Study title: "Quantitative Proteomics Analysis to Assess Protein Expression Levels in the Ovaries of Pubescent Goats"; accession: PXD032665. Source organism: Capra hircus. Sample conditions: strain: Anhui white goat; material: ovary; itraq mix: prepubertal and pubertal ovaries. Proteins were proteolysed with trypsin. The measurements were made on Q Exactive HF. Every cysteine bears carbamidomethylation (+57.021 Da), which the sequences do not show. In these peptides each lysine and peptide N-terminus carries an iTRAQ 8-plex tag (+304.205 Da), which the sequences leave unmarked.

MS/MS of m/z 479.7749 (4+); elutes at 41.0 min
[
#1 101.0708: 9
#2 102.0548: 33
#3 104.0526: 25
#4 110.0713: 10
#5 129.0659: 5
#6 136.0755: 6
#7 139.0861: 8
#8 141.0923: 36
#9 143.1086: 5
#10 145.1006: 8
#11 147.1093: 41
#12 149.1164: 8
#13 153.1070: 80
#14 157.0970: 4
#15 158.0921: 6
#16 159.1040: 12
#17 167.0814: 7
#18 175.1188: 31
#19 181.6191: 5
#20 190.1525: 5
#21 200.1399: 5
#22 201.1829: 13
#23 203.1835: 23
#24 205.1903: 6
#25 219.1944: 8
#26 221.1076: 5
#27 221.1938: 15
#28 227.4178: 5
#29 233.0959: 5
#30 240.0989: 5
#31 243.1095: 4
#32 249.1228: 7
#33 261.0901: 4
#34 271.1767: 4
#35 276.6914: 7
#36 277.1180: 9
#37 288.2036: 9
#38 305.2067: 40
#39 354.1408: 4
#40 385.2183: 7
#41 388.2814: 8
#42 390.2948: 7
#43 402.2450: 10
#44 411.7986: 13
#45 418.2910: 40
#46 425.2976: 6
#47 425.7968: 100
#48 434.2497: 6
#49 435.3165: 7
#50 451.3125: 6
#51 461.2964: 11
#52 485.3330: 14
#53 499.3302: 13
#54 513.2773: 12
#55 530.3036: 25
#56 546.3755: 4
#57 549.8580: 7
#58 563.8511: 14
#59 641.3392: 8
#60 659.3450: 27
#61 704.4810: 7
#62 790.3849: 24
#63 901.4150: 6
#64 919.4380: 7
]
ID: IKFEMEQNLR (99%)
Monoisotopic mass: 1915.0811 Da
Explained intensity: 49%
From protein: Keratin, type I cytoskeletal 9 (KRT9, P35527)
Annotated peaks: [(101.0708, "Imm-Q"), (102.0548, "Imm-E"), (104.0526, "Imm-M"), (158.0921, "y1-NH3"), (175.1188, "y1"), (233.0959, "int. EM-CO"), (243.1095, "int. QN"), (249.1228, "int. FE-CO"), (261.0901, "int. EM"), (271.1767, "y2-NH3"), (277.1180, "int. FE"), (288.2036, "y2"), (385.2183, "y3-NH3"), (390.2948, "a1"), (402.2450, "y3"), (418.2910, "b1"), (425.7968, "b2 2+"), (499.3302, "b3 2+"), (513.2773, "y4-NH3"), (530.3036, "y4"), (563.8511, "b4 2+"), (641.3392, "y5-H2O"), (659.3450, "y5"), (790.3849, "y6"), (901.4150, "y7-H2O"), (919.4380, "y7")]